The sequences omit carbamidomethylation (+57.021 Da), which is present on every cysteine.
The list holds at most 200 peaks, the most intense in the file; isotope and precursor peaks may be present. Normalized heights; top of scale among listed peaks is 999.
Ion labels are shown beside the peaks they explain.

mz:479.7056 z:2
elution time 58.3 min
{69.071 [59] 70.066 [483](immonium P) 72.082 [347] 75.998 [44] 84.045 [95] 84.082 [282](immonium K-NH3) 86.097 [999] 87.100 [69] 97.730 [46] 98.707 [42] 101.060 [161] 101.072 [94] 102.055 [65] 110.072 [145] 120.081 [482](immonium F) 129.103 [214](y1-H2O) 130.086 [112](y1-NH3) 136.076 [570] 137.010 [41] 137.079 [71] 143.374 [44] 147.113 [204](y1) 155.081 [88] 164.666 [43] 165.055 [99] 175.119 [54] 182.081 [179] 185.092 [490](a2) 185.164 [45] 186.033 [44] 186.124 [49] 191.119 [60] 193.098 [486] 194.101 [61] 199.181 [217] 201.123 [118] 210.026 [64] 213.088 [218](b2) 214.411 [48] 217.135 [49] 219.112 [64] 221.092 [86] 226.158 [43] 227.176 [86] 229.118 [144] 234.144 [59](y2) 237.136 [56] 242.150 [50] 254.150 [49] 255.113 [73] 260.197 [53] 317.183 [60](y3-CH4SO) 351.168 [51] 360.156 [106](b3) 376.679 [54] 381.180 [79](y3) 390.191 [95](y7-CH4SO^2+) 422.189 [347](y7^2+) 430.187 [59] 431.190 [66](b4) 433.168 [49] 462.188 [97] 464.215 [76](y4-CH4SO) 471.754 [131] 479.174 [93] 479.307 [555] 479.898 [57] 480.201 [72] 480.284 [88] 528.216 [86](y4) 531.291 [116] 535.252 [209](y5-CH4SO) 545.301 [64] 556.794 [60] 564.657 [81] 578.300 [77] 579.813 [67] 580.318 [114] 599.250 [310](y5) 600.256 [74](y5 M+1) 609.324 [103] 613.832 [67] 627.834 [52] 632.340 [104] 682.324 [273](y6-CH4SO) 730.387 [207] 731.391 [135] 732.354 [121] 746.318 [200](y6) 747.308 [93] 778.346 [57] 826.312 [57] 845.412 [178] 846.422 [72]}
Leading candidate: DPFAM[Oxidation]M[Oxidation]SK
Reliability: 99%
Mods: oxidation on M5 and oxidation on M6 | Molecular formula: C40H63N9O14S2 | Precursor error: +3.2 ppm | Share of listed intensity explained: 35% | Source protein: Protein translocation protein SEC63 (SEC63, P14906) | Location: 486-493 | Species: Saccharomyces cerevisiae | Observed mass: 957.397 Da | Order taken from the database: none

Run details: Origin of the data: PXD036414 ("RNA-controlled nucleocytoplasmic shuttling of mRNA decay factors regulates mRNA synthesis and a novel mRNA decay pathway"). Origin (species): Saccharomyces cerevisiae. Experimental condition: treatment: anti-FLAG pull-down (bait Xrn1-FLAG); extract: SDS-PAGE in-gel tryptic digest. Proteins were proteolysed with trypsin. Data were collected with HCD fragmentation on Q Exactive.